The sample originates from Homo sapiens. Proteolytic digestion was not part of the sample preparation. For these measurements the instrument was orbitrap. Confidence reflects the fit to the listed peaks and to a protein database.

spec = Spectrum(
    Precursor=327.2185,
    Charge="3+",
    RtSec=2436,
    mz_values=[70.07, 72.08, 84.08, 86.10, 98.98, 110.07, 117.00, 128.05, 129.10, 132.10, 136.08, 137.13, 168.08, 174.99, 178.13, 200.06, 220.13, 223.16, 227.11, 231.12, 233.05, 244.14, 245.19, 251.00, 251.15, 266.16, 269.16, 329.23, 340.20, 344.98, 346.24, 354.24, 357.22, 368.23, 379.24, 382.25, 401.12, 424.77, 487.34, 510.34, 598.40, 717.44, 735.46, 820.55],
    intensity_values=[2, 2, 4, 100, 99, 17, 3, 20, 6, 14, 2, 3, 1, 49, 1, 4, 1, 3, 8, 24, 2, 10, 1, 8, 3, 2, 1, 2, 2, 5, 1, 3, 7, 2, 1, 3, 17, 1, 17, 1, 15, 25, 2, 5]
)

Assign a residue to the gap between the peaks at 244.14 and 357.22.
The spacing of 113.08 matches leucine or isoleucine (L/I), whose residue mass is 113.08.

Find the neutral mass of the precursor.
Subtract 1.00728 from the m/z and multiply the result by 3: 978.634 Da.

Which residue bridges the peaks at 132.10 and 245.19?
The distance between the peaks is 113.09, which fits the residue mass of leucine or isoleucine (L/I), 113.08.

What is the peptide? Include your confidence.
1. SRILKHIL	secure

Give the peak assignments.
84.08 imm(K-NH3)
86.10 imm(L/I)
110.07 imm(H)
132.10 y1
223.16 internal HI-CO
227.11 b2-NH3
244.14 b2
245.19 y2
251.15 internal HI
266.16 internal KH
329.23 a3
340.20 b3-NH3
357.22 b3
368.23 b6^2
379.24 internal LKH
382.25 y3
424.77 b7^2
510.34 y4
598.40 b5
735.46 b6

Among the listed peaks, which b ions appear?
b2, b3, b5, b6 and b7.

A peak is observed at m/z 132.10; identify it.
The ion at m/z 132.10 is y1, corresponding to the last residue (L), charge 1+.